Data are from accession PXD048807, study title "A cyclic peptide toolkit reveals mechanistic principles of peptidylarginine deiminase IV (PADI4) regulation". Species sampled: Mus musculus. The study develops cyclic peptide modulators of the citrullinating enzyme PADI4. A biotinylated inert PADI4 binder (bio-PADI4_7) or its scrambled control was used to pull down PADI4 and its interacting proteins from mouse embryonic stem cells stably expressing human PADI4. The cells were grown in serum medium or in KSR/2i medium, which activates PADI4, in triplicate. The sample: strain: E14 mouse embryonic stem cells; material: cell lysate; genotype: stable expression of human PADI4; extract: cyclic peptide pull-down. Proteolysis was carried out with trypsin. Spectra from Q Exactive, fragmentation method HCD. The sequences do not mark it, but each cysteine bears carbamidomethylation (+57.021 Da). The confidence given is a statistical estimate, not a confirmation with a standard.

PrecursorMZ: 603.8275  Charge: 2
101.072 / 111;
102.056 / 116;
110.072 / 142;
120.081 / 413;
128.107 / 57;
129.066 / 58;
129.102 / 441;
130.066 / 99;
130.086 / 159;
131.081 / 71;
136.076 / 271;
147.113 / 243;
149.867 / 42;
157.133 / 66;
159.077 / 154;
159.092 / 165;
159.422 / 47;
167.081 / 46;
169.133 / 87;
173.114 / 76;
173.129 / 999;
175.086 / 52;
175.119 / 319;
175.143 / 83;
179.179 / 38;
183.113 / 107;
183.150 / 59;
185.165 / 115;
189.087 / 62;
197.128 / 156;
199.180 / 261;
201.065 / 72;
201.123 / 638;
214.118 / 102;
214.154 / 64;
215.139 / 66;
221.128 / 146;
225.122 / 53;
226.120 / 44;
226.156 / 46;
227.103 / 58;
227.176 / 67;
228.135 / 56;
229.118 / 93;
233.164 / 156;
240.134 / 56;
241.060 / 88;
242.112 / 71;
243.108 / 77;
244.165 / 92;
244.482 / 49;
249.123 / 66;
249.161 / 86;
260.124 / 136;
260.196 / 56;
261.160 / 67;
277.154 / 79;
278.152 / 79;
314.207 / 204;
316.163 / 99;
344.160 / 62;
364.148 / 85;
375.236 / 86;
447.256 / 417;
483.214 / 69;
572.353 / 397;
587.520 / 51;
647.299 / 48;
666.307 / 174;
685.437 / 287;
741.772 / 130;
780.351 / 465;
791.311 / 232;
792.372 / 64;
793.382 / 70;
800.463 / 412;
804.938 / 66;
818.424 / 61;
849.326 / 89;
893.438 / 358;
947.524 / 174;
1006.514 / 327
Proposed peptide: TGTFDLGQVIR (99%)
PTMs: none | Calculated monoisotopic mass: 1205.6404 Da | Precursor error: +0.0 ppm | Intensity explained: 21% | Bonds covered: 6 of 10 | From protein: DNA-directed RNA polymerase, mitochondrial (Polrmt, Q8BKF1) | Position in protein: 1191-1201 | Measured neutral mass: 1205.640 Da
Marked peaks: y1 at 175.119, y5 at 572.353, y6 at 685.437, y7 at 800.463, y8 at 947.524, b2 at 159.077, b3 at 260.124, b3-H2O at 242.112, a2 at 131.081, Imm-Q at 101.072, Imm-F at 120.081